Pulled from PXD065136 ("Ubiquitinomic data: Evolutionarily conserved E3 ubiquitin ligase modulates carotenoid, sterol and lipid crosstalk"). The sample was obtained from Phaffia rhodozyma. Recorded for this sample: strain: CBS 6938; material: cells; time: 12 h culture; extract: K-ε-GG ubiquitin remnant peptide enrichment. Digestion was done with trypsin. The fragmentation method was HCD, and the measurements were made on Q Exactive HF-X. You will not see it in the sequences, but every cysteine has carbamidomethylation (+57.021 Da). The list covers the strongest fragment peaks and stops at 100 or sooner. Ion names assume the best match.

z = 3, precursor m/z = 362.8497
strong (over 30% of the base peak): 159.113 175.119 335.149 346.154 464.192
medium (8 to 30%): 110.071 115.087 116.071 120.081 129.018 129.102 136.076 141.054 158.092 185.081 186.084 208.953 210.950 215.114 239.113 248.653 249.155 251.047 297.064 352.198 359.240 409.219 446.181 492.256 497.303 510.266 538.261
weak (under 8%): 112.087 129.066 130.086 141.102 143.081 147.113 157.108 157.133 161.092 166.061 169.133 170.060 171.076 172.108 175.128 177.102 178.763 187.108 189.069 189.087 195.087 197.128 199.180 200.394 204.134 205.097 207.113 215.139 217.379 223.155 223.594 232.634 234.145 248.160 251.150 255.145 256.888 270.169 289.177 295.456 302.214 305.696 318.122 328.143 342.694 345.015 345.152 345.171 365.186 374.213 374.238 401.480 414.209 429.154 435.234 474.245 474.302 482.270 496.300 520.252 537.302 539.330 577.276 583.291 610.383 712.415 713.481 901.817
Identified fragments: imm. H 110.071 | imm. R-NH3 112.087 | y1-H2O 157.108 | y1-NH3 158.092 | y1 175.119 | y3-H2O^2+ 223.594 | b2 239.113 | y2-NH3 318.122 | y2 335.149 | b3 352.198 | b4 409.219 | y3-H2O 446.181 | y3 464.192 | a5 482.270 | b5-H2O 492.256 | b5 510.266 | y4 577.276
Putative IDs:
1. THLGTIECR, 99%
Mods: only the fixed ones
Monoisotopic mass: 1085.5288 Da
Error: -1.4 ppm
Matched intensity: 37%
Bond coverage: 7 of 8
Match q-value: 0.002
From protein: Splicing factor 3a subunit 2 (A0A0F7SHK5)
Taxon: Phaffia rhodozyma
Neutral mass: 1085.527 Da
Order not fixed by the main ion series: T1-H2